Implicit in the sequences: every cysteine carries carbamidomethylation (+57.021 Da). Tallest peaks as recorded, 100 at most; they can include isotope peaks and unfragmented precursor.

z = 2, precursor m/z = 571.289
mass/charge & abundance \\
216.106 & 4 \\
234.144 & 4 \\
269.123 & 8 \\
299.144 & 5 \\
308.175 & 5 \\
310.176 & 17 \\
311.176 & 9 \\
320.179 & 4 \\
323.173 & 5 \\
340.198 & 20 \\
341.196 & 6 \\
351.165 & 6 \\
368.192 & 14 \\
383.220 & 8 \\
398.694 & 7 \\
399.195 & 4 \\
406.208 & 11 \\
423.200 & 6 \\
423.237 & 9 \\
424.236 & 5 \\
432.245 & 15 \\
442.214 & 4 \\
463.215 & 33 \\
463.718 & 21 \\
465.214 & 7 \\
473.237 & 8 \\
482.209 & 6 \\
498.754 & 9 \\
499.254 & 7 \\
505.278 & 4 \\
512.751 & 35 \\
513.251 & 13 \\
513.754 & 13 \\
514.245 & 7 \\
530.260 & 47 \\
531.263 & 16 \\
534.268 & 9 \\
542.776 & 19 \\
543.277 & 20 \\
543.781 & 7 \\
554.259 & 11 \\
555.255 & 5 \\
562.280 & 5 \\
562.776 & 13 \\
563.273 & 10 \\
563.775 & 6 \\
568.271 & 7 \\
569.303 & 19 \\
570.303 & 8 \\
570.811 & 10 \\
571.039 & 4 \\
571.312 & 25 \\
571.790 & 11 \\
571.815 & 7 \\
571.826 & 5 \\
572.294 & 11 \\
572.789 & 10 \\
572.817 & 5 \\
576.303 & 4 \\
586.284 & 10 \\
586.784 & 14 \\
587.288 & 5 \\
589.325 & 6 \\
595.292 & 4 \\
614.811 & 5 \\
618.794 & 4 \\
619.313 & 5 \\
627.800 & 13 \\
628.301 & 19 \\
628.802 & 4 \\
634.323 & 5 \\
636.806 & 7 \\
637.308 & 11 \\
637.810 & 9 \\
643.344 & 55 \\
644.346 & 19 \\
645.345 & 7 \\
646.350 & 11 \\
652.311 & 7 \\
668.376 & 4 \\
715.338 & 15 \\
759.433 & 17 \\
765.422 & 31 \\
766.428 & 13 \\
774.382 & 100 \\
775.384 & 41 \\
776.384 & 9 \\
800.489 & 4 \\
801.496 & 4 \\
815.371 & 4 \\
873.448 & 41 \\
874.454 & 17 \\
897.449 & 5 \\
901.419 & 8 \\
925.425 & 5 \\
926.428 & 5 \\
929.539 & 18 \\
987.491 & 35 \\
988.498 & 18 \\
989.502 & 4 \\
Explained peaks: [(310.176, "y2"), (473.237, "y3"), (530.260, "y4"), (643.344, "y5"), (774.382, "y6"), (873.448, "y7"), (987.491, "y8"), (542.776, "y9(2+)"), (269.123, "b3"), (368.192, "b4"), (534.268, "y9-NH3(2+)"), (351.165, "b4-NH3"), (482.209, "b5-NH3"), (595.292, "b6-NH3"), (652.311, "b7-NH3"), (815.371, "b8-NH3"), (340.198, "a4"), (562.280, "precursor-H2O(2+)"), (562.776, "precursor-NH3(2+)"), (465.214, "int. MLGY"), (531.263, "y4 13C"), (543.277, "y9(2+) 13C"), (543.781, "y9(2+) 13C2"), (563.273, "precursor-NH3(2+) 13C"), (563.775, "precursor-NH3(2+) 13C2"), (644.346, "y5 13C"), (645.345, "y5 13C2"), (775.384, "y6 13C"), (776.384, "y6 13C2"), (874.454, "y7 13C"), (988.498, "y8 13C"), (989.502, "y8 13C2")]
Rank 1: GPNVMLGYYK (0.99)
Monoisotopic mass: 1140.5638 Da; Explained intensity: 48%; Cleavages seen: 8 of 9; Precursor neutral mass: 1140.563 Da
Likely co-fragmented peptide: AAHHHIEEVFTPFPVHGLDK (4+), giving y4 432.245, b5 554.259, y5 569.303, y7 765.422, b8 925.425

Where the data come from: Species: Flavobacterium sp. F52. The protease used was trypsin. Data were collected on Orbitrap Fusion.